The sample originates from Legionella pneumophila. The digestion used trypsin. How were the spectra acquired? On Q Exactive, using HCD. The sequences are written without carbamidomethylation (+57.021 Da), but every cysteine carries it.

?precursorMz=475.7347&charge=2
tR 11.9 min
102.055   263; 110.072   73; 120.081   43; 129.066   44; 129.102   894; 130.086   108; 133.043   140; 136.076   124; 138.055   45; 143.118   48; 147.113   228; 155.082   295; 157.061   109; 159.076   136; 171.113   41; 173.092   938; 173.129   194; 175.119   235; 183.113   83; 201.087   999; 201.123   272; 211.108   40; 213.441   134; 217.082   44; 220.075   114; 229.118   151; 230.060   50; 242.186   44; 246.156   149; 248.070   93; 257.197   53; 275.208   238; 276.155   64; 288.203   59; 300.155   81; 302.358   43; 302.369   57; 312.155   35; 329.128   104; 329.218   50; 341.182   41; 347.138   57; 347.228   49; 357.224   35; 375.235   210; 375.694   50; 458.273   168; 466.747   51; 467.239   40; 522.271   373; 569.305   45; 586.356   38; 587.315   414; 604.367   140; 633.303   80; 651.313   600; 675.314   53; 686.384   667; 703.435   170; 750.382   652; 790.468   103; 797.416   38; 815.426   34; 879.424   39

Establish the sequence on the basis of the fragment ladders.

Precursor neutral mass is 949.455 Da (m/z 475.7347, charge state 2+).

Take water plus a proton (19.018) as the start and read the y series from the C-terminus:
y1 175.119: +156.101 = R
y2 288.203: +113.084 = L/I
y3 375.235: +87.032 = S
y4 522.271: +147.036 = M(+15.99)
y5 651.313: +129.042 = E
y6 750.382: +99.069 = V
y7 879.424: +129.042 = E
MH+ minus the last y ion: 71.04 = A

We read the b series from the N-terminus, starting from a proton (1.007):
b2 201.087: +200.080 = a gap that may be A + E (this step gives no order)
b3 300.155: +99.068 = V

The matching sequence is AEVEM(+15.99)SIR, which has a calculated mass of 949.454 Da. The steps do not tell L from I, so the letters chosen there are not shown by the ladders.

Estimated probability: 99%
Peak annotations:
mz,ion
102.055,E immonium
173.092,a2
175.119,y1
201.087,b2
288.203,y2
300.155,b3
357.224,y3-18
375.235,y3
375.694,y6^2+
458.273,y4-64
522.271,y4
587.315,y5-64
633.303,y5-18
651.313,y5
686.384,y6-64
750.382,y6
815.426,y7-64
879.424,y7